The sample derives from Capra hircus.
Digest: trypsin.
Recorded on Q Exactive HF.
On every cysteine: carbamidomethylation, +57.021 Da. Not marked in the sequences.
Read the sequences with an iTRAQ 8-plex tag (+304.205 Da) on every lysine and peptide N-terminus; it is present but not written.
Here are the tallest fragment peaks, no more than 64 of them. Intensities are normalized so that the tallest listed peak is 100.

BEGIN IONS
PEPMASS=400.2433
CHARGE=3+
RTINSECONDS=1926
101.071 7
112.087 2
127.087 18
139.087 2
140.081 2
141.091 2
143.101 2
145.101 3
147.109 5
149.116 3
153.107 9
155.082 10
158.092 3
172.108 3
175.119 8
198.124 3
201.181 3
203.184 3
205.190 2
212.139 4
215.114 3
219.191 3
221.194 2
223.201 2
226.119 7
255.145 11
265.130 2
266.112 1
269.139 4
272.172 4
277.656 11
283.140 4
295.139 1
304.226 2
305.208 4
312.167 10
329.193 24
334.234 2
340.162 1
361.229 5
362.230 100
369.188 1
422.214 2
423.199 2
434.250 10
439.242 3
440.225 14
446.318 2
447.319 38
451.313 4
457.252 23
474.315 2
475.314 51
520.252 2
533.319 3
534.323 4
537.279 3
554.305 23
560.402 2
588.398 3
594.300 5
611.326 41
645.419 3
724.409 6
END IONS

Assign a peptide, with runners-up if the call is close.
GLLGPQGPR, 99%

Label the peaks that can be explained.
175.119 [y1]; 272.172 [y2]; 329.193 [y3]; 457.252 [y4]; 554.305 [y5]; 277.656 [y5++]; 611.326 [y6]; 724.409 [y7]; 475.314 [b2]; 588.398 [b3]; 645.419 [b4]; 158.092 [y1-NH3]; 255.145 [y2-NH3]; 312.167 [y3-NH3]; 439.242 [y4-H2O]; 440.225 [y4-NH3]; 537.279 [y5-NH3]; 594.300 [y6-NH3]; 447.319 [a2]; 560.402 [a3]; 127.087 [internal-GP-CO]; 155.082 [internal-GP]; 198.124 [internal-PQ-CO]; 226.119 [internal-PQ]; 283.140 [internal-GPQ]; 340.162 [internal-GPQG]; 101.071 [immonium Q]; 112.087 [immonium R-NH3]